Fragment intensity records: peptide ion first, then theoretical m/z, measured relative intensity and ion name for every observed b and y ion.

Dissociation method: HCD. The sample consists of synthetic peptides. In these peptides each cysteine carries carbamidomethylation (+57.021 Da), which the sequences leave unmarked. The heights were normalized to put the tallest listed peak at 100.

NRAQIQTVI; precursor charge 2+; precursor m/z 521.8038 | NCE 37
132.102 23 <y1>
231.170 14 <y2>
235.627 13 <b4++>
271.151 11 <b2>
292.169 7 <b5++>
342.188 10 <b3>
356.198 4 <b6++>
406.722 8 <b7++>
470.247 100 <b4>
583.331 85 <b5>
711.390 52 <b6>
812.437 57 <b7>
911.506 8 <b8>

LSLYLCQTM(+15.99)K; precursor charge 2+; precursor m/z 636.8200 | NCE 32
147.113 8 <y1>
201.123 47 <b2>
294.148 15 <y2>
314.207 19 <b3>
342.146 2 <y5++>
395.196 25 <y3>
398.688 7 <y6++>
477.271 11 <b4>
480.220 11 <y7++>
523.254 16 <y4>
536.762 5 <y8++>
683.285 81 <y5>
796.369 100 <y6>
959.432 85 <y7>
1072.517 27 <y8>
1159.549 24 <y9>

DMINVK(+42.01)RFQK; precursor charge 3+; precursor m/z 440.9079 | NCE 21
147.113 1 <y1>
247.075 11 <b2>
374.727 2 <y5++>
424.261 4 <y6++>
481.283 35 <y7++>
537.825 100 <y8++>
603.345 3 <y9++>
748.446 1 <y5>

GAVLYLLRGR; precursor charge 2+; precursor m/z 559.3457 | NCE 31
129.066 4 <b2>
175.119 20 <y1>
228.134 100 <b3>
232.140 22 <y2>
307.708 4 <y5++>
341.218 34 <b4>
388.242 9 <y3>
389.240 16 <y6++>
445.782 35 <y7++>
495.316 36 <y8++>
501.326 18 <y4>
504.282 15 <b5>
530.835 9 <y9++>
614.410 21 <y5>
617.366 12 <b6>
730.450 4 <b7>
777.473 46 <y6>
886.551 14 <b8>
890.557 22 <y7>
943.572 18 <b9>
989.625 3 <y8>

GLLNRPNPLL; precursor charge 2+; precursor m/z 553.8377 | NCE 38
132.102 3 <y1>
171.113 9 <b2>
245.186 3 <y2>
284.197 3 <b3>
326.200 1 <b6++>
342.239 7 <y3>
383.222 5 <b7++>
431.748 6 <b8++>
553.334 2 <y5>
554.341 12 <b5>
651.394 6 <b6>
765.437 100 <b7>
823.478 20 <y7>
862.489 3 <b8>
936.562 19 <y8>
975.573 3 <b9>

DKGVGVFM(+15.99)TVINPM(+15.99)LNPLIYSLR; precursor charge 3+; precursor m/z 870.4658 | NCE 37
175.119 14 <y1>
244.129 4 <b2>
288.203 3 <y2>
301.151 3 <b3>
375.235 7 <y3>
400.219 7 <b4>
431.263 3 <y7++>
457.241 3 <b5>
538.298 24 <y4>
556.309 16 <b6>
618.344 1 <y10++>
639.332 2 <b12++>
651.382 19 <y5>
666.871 5 <y11++>
703.377 9 <b7>
764.466 9 <y6>
850.413 4 <b8>
861.519 100 <y7>
923.466 2 <b17++>
951.460 6 <b9>
975.562 37 <y8>
1050.529 7 <b10>
1088.646 34 <y9>
1163.613 3 <b11>
1235.682 2 <y10>
1277.656 7 <b12>
1332.734 6 <y11>
1446.777 2 <y12>
1559.861 1 <y13>

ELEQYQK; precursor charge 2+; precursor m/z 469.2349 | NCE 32
147.113 66 <y1>
243.134 17 <b2>
275.171 35 <y2>
438.235 68 <y3>
566.293 44 <y4>
695.336 100 <y5>
808.420 5 <y6>

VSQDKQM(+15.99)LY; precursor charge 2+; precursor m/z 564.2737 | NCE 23
182.081 35 <y1>
187.108 25 <b2>
295.165 30 <y2>
417.195 70 <b7++>
430.193 10 <b4>
442.201 10 <y3>
471.223 65 <y7++>
473.737 100 <b8++>
514.740 45 <y8++>
686.347 10 <b6>
698.354 10 <y5>
813.381 40 <y6>
833.382 55 <b7>
941.440 35 <y7>
946.466 40 <b8>
1028.472 35 <y8>

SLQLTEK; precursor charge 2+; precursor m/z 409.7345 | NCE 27
147.113 15 <y1>
201.123 36 <b2>
276.155 10 <y2>
309.676 4 <y5++>
329.182 6 <b3>
366.219 7 <y6++>
377.203 24 <y3>
490.287 38 <y4>
618.346 100 <y5>
731.430 5 <y6>

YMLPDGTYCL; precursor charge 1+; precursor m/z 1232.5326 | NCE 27
292.133 6 <y2>
295.111 10 <b2>
408.195 3 <b3>
455.196 5 <y3>
728.292 2 <y6>
778.344 7 <b7>
825.345 100 <y7>
938.429 25 <y8>
941.407 5 <b8>
1101.438 3 <b9>

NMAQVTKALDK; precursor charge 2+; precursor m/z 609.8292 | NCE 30
147.113 25 <y1>
246.091 85 <b2>
262.140 24 <y2>
317.128 49 <b3>
375.224 9 <y3>
445.186 16 <b4>
446.261 19 <y4>
451.769 8 <y8++>
487.287 46 <y9++>
544.255 7 <b5>
552.808 26 <y10++>
574.356 12 <y5>
645.302 3 <b6>
675.404 50 <y6>
774.472 54 <y7>
844.435 10 <b8>
902.531 51 <y8>
957.519 8 <b9>
973.568 100 <y9>
1072.546 9 <b10>